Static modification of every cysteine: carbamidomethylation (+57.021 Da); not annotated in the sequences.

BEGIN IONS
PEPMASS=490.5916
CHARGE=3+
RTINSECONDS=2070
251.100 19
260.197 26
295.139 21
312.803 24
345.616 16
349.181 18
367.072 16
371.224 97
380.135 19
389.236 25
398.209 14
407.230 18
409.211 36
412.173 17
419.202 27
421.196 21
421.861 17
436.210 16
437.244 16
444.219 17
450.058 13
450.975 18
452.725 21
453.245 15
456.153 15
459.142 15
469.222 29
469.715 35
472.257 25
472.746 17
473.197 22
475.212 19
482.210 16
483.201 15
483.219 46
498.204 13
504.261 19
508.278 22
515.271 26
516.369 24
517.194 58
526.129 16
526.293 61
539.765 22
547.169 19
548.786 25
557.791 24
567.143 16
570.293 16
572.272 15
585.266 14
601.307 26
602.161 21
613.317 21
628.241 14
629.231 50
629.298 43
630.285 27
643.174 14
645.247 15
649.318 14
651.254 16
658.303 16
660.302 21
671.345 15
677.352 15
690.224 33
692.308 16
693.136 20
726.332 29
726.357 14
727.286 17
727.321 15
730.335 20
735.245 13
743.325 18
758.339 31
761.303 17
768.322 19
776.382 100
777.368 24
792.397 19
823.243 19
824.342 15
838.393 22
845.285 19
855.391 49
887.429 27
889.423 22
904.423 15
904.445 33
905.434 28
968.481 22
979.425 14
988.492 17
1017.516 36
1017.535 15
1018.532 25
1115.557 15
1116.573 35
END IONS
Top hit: LNQPLQSYHELK (0.99)
Elemental formula: C66H104N18O20 | Precursor error: -9.8 ppm | Explained intensity: 24% | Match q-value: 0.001 | Precursor neutral mass: 1468.753 Da
Ion assignments: 260.197 = y2, 389.236 = y3, 526.293 = y4, 776.382 = y6, 904.445 = y7, 452.725 = y7(2+), 1017.535 = y8, 557.791 = y9(2+), 453.245 = b4, 371.224 = y3-H2O, 508.278 = y4-H2O, 671.345 = y5-H2O, 887.429 = y7-NH3, 444.219 = y7-NH3(2+), 548.786 = y9-H2O(2+), 613.317 = y10-NH3(2+), 436.210 = b4-NH3, 677.352 = b6-NH3

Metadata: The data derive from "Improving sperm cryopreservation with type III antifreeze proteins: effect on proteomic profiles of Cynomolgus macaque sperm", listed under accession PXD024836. The sample: organism: Macaca fascicularis; material: sperm. The protease used was trypsin. Mass spectrometer: timsTOF Pro.